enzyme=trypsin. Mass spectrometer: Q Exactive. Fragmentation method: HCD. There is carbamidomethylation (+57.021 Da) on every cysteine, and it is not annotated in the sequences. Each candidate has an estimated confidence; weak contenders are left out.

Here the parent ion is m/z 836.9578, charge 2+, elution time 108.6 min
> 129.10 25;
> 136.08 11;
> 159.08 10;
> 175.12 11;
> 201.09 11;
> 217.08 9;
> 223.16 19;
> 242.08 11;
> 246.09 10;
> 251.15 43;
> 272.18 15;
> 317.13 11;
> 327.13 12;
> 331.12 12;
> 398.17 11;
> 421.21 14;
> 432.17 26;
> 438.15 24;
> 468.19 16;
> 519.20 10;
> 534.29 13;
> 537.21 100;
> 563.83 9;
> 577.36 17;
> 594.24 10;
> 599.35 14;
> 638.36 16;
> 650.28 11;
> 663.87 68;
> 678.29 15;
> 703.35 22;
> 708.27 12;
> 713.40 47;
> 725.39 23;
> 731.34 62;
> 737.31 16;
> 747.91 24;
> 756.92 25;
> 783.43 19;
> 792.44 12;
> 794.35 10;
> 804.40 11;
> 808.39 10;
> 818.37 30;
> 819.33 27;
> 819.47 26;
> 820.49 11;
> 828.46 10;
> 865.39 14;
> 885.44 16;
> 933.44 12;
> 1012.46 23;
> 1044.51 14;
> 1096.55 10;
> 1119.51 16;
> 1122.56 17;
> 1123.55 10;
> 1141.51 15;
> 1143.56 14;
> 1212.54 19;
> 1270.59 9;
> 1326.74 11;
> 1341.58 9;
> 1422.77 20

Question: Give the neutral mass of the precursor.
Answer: With 1.00728 as the proton mass, (m/z − 1.00728) × 2 = 1671.901 Da.

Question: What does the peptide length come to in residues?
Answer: 16 amino acid residues.

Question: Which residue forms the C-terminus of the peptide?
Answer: Alanine, i.e. A.

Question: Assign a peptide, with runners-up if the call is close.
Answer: HLLGRPPINQAEVSAA
Match confidence: secure

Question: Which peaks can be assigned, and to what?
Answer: 1096.55 y11; 1422.77 y14 +LGR; 251.15 b2 +HL; 577.36 b5 +LGR; 563.83 b10++; 599.35 b11++ +A; 1326.74 b12 +E; 663.87 b12++; 713.40 b13++ +V; 756.92 b14++ +S; 792.44 b15++ +A; 885.44 y9-NH3; 747.91 b14-H2O++; 783.43 b15-H2O++; 223.16 a2; 828.46 precursor-NH3++

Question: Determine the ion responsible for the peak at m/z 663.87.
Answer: m/z 663.87 represents b12++, namely the first 12 residues (HLLGRPPINQAE), charge 2+.

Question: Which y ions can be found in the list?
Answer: y11 and y14.

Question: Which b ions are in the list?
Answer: b2, b5, b10, b11, b12, b13, b14 and b15.

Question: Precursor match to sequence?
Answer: The theoretical m/z is 836.9601, which gives an error of -2.8 ppm.